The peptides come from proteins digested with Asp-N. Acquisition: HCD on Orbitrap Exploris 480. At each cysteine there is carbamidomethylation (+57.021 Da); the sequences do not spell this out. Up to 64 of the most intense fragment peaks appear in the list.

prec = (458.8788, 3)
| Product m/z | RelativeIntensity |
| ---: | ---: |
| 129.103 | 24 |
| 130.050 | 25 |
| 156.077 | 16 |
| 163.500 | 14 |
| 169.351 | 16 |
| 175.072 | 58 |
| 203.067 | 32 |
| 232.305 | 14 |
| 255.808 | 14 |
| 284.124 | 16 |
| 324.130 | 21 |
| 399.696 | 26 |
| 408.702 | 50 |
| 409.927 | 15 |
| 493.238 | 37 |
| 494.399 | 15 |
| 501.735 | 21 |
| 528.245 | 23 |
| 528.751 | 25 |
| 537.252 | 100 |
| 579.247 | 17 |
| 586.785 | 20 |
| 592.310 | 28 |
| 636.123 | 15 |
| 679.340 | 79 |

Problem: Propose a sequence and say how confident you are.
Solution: DSVAGEHSVSGRSS
Match probability: 0.99
Other contenders: nothing close

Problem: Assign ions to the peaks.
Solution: [(175.07, "a2"), (203.07, "b2"), (284.12, "b3-H2O"), (324.13, "internal GEH"), (399.70, "y8-H2O 2+"), (408.70, "y8 2+"), (493.24, "y5"), (501.74, "y10 2+"), (528.25, "y11-H2O 2+"), (528.75, "y11-H2O 2+ isotope"), (537.25, "y11 2+"), (586.79, "y12 2+"), (592.31, "y6"), (679.34, "y7")]

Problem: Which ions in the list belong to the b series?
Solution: b2.

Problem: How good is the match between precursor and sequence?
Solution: Since the calculated m/z is 458.8797, the error works out to -1.9 ppm.

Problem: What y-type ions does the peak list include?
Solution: y5, y6, y7, y8, y10, y11 and y12.